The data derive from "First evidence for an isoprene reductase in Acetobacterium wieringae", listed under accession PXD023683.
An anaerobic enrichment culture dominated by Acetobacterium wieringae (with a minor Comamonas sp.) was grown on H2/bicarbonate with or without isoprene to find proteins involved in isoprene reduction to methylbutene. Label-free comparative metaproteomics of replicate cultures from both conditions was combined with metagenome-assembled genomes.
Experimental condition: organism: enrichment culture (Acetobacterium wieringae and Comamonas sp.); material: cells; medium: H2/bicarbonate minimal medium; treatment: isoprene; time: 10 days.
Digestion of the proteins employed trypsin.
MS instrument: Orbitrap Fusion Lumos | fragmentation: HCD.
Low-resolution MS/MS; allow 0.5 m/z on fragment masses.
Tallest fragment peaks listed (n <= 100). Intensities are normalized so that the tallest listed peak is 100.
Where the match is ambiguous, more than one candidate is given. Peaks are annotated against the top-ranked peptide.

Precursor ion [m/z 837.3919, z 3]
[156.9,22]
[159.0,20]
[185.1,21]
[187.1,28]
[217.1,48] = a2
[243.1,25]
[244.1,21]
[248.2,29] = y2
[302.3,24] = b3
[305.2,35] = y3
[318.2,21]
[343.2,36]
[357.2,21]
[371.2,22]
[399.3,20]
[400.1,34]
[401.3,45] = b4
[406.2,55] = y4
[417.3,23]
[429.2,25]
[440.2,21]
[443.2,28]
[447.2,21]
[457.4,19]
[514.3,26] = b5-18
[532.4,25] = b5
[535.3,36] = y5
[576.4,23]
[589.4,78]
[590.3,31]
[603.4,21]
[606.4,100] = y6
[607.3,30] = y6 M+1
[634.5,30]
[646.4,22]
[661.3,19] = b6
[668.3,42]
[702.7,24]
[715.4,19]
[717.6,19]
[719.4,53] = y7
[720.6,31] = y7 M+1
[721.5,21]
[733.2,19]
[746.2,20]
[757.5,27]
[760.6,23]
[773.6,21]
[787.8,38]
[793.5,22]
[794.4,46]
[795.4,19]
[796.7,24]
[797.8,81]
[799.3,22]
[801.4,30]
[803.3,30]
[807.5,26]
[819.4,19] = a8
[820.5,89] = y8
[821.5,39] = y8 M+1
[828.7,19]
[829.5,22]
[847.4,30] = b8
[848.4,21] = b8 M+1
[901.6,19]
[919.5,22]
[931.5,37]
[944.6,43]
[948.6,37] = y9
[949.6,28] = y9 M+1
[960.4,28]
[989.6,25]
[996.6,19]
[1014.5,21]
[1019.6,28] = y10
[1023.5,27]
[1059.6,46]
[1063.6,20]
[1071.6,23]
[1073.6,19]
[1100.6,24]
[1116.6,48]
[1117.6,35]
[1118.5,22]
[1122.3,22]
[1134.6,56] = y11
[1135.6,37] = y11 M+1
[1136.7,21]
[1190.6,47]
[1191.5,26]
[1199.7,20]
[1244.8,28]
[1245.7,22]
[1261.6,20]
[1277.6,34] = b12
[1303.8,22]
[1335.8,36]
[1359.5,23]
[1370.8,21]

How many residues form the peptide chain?
24 residues long.

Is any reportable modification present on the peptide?
No, nothing to report.

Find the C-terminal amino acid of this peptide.
Lysine, written K.

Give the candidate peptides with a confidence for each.
1) MIGVMEADIDSDVDAQTIAETGTK: 99%

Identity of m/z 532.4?
The ion b5 gives the peak at m/z 532.4; it corresponds to the first 5 residues (MIGVM), charge 1+.

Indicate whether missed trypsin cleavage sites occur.
Missed sites: 0.